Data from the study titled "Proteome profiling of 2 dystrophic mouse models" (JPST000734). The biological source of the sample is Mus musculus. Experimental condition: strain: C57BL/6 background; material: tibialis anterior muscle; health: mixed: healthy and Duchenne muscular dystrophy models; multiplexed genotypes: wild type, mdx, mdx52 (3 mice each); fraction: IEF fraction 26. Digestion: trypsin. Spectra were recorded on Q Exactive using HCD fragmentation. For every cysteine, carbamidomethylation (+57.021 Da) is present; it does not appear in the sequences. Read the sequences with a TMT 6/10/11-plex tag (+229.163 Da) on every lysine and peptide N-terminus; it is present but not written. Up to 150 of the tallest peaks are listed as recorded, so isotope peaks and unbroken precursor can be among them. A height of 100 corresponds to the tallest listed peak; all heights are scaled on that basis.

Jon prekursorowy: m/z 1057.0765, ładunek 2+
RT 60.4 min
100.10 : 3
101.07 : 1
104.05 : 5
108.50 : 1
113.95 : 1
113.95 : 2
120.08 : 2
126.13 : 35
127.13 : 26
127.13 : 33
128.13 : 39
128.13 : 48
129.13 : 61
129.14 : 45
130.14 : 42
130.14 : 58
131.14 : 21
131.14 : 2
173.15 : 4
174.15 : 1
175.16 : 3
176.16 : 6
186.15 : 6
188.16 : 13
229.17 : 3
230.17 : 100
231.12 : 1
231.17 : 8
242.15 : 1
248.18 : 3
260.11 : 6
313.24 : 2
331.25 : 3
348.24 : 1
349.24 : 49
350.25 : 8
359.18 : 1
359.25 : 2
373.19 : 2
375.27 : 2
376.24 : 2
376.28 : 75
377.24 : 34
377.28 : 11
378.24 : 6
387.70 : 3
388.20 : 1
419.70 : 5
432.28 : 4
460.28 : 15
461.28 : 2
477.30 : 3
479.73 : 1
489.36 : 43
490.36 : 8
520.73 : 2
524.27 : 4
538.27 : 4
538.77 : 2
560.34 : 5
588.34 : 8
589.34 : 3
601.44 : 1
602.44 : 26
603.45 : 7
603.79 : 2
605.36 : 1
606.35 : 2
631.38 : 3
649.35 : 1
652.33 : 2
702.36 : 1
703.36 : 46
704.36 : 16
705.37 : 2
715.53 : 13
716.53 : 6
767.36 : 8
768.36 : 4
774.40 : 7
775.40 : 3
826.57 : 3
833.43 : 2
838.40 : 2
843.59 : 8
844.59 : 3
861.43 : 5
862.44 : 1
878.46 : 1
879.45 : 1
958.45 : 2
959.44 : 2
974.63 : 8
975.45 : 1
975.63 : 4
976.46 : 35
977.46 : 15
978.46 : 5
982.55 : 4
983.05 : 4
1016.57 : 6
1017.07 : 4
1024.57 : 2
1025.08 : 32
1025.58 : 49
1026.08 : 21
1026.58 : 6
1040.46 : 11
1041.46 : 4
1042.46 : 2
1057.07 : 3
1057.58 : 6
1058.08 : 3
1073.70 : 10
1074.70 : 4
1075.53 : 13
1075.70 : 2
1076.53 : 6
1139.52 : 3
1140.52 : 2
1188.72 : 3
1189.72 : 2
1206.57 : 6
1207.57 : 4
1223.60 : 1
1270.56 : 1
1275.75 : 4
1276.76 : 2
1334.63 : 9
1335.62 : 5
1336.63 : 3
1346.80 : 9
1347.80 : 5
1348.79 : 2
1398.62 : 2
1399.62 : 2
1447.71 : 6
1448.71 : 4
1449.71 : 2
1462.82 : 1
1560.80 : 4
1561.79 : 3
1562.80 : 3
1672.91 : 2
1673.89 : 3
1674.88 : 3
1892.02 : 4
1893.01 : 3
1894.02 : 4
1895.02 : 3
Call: FM(+15.99)QDASDVMQLLLK
Confidence: 0.99
PTMs: oxidation on M2 | Elemental formula: C88[13C]8H159N19[15N]2O27S2 | Backbone bonds with an ion: 13 of 13 | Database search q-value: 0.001 | Source protein: Importin-5 (Ipo5, Q8BKC5) | Protein's organism: Mus musculus | Observed mass: 2112.138 Da
Peak assignments: {"376.28": "y(1)+", "489.36": "y(2)+", "602.44": "y(3)+", "715.53": "y(4)+", "843.59": "y(5)+", "974.63": "y(6)+", "1073.70": "y(7)+", "1188.72": "y(8)+", "1275.75": "y(9)+", "1346.80": "y(10)+", "377.24": "b(1)+", "524.27": "b(2)+", "652.33": "b(3)+", "767.36": "b(4)+", "838.40": "b(5)+", "1040.46": "b(7)+", "1139.52": "b(8)+", "1270.56": "b(9)+", "1398.62": "b(10)+", "359.25": "y(1)-NH3+", "826.57": "y(5)-NH3+", "1672.91": "y(13)-CH4SO+", "460.28": "b(2)-CH4SO+", "588.34": "b(3)-CH4SO+", "703.36": "b(4)-CH4SO+", "774.40": "b(5)-CH4SO+", "861.43": "b(6)-CH4SO+", "976.46": "b(7)-CH4SO+", "1075.53": "b(8)-CH4SO+", "1206.57": "b(9)-CH4SO+", "1334.63": "b(10)-CH4SO+", "1447.71": "b(11)-CH4SO+", "1560.80": "b(12)-CH4SO+", "349.24": "a(1)+", "1025.08": "precursor-CH4SO++", "1057.07": "precursor++", "231.12": "int. VM", "242.15": "int. QL", "260.11": "int. MQ", "359.18": "int. VMQ", "373.19": "int. MQL", "101.07": "imm. Q", "104.05": "imm. M", "120.08": "imm. F", "230.17": "cleaved tag", "126.13": "tag reporter", "127.13": "tag reporter", "127.13": "tag reporter", "128.13": "tag reporter", "128.13": "tag reporter", "129.13": "tag reporter", "129.14": "tag reporter", "130.14": "tag reporter", "130.14": "tag reporter", "131.14": "tag reporter", "131.14": "tag reporter", "231.17": "cleaved tag isotope", "350.25": "a(1)+ isotope", "377.28": "y(1)+ isotope", "378.24": "b(1)+ isotope", "461.28": "b(2)-CH4SO+ isotope", "490.36": "y(2)+ isotope", "589.34": "b(3)-CH4SO+ isotope", "603.45": "y(3)+ isotope", "704.36": "b(4)-CH4SO+ isotope", "705.37": "b(4)-CH4SO+ 2nd isotope", "716.53": "y(4)+ isotope", "768.36": "b(4)+ isotope", "775.40": "b(5)-CH4SO+ isotope", "844.59": "y(5)+ isotope", "862.44": "b(6)-CH4SO+ isotope", "975.63": "y(6)+ isotope", "977.46": "b(7)-CH4SO+ isotope", "978.46": "b(7)-CH4SO+ 2nd isotope", "1025.58": "precursor-CH4SO++ isotope", "1026.08": "precursor-CH4SO++ 2nd isotope", "1026.58": "precursor-CH4SO++ 3rd isotope", "1041.46": "b(7)+ isotope", "1042.46": "b(7)+ 2nd isotope", "1057.58": "precursor++ isotope", "1058.08": "precursor++ 2nd isotope", "1074.70": "y(7)+ isotope", "1075.70": "y(7)+ 2nd isotope", "1076.53": "b(8)-CH4SO+ isotope", "1140.52": "b(8)+ isotope", "1189.72": "y(8)+ isotope", "1207.57": "b(9)-CH4SO+ isotope", "1276.76": "y(9)+ isotope", "1335.62": "b(10)-CH4SO+ isotope", "1336.63": "b(10)-CH4SO+ 2nd isotope", "1347.80": "y(10)+ isotope", "1348.79": "y(10)+ 2nd isotope", "1399.62": "b(10)+ isotope", "1448.71": "b(11)-CH4SO+ isotope", "1449.71": "b(11)-CH4SO+ 2nd isotope", "1561.79": "b(12)-CH4SO+ isotope", "1562.80": "b(12)-CH4SO+ 2nd isotope"}